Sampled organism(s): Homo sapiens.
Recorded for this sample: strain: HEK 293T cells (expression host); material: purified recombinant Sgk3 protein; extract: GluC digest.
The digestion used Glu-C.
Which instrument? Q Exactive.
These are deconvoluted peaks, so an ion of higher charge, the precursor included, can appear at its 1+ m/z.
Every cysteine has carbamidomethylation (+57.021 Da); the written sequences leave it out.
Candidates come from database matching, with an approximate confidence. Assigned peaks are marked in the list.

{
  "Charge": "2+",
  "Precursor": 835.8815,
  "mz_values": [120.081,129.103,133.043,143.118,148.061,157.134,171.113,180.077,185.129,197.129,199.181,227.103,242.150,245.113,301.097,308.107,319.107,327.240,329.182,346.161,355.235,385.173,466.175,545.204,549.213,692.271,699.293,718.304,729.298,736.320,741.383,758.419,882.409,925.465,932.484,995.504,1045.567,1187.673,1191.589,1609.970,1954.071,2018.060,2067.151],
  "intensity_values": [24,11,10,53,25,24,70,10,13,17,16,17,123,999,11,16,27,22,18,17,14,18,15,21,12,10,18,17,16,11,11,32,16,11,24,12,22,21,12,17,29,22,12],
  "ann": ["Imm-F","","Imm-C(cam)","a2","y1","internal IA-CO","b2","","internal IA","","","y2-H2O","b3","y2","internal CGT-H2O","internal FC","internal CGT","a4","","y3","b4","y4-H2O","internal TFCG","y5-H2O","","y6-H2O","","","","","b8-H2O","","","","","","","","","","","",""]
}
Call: GIAISDTTTTFCGTPE
Chance of being right: 0.90
Alternative assignments: none
Monoisotopic mass: 1669.7505 Da
Mass error: -1.2 ppm
Explained intensity: 80%
Bonds covered: 6 of 15
Taxon: Homo sapiens
Measured neutral mass: 1669.748 Da
Order not fixed by the main ion series: G1-I2, S5-G13